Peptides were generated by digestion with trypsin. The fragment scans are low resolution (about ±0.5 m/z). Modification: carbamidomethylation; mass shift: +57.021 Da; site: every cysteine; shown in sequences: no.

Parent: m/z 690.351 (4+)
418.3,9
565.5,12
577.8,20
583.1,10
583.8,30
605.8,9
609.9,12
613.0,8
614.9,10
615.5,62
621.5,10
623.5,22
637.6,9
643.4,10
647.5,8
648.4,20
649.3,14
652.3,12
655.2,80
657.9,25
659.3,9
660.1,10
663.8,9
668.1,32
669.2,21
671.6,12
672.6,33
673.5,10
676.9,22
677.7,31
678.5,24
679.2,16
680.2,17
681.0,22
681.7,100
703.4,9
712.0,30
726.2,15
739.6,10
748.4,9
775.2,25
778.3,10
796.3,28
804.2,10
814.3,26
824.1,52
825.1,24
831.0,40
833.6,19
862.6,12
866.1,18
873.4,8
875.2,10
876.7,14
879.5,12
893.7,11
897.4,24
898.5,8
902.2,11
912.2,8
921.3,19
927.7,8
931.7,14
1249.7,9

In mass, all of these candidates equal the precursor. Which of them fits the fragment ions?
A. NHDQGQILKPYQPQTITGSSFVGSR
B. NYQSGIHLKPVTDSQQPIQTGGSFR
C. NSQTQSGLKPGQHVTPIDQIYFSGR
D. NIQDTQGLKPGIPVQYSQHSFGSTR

The answer is A.

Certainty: almost certain
Interpreted peaks: {"418.3": "y(4)", "565.5": "y(5)", "652.3": "y(6)", "739.6": "y(7)", "796.3": "y(8)", "897.4": "y(9)", "680.2": "b(6)", "712.0": "b(12)++", "824.1": "b(14)++", "875.2": "b(15)++", "583.8": "b(15)+++", "931.7": "b(16)++", "655.2": "b(17)+++", "613.0": "y(17)-NH3+++", "814.3": "y(15)++ or b(22)+++", "898.5": "y(9) 13C"}